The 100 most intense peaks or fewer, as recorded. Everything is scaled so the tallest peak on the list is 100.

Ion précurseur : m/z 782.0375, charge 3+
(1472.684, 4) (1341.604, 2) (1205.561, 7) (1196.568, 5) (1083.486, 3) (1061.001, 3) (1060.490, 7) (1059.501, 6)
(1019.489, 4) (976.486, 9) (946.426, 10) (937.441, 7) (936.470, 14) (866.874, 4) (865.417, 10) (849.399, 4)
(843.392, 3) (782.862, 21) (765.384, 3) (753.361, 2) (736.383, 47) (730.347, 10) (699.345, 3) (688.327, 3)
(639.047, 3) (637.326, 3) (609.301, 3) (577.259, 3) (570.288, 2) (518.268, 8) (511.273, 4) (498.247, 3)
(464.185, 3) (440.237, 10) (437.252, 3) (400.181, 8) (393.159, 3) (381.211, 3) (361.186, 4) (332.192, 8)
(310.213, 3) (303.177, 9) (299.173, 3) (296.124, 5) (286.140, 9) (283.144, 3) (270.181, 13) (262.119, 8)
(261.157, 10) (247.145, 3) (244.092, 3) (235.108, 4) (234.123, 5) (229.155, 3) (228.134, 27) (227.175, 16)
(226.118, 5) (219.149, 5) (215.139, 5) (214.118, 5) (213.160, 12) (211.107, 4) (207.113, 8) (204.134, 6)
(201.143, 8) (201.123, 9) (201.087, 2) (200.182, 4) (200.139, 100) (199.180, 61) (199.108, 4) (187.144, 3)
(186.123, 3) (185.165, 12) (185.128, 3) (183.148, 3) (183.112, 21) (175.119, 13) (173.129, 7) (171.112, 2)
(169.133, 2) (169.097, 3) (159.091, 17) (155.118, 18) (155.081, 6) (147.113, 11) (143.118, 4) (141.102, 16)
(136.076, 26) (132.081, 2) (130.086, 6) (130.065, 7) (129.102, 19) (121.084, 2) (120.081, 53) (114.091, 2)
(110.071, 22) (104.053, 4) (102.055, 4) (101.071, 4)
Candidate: NIGDIVNFMAWM[Oxidation]AEPQAHQR
Confidence: 80%
Could also be: NIGDIVNFM[Oxidation]AWMAEPQAHQR (prob. 15%)
Same sequence; the site is what is uncertain.
Measured neutral mass: 2343.091 Da
Fragment matches (first sequence): y1 = 175.119 | y2 = 303.177 | y3 = 440.237 | y4 = 511.273 | y6 = 736.383 | y7 = 865.417 | y8 = 936.470 | y9 = 1083.486 | b2 = 228.134 | b4 = 400.181 | b2-NH3 = 211.107 | a2 = 200.139 | internal-IGD = 286.140 | internal-VNF = 361.186 | internal-NFM = 393.159 | immonium Q = 101.071 | immonium E = 102.055 | immonium M = 104.053 | immonium H = 110.071 | immonium F = 120.081 | immonium W = 159.091 | immonium F isotope = 121.084

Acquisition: The digestion used trypsin. Instrument: Q Exactive. Processing: isotope clusters collapsed and converted to charge 1; other peaks left as measured.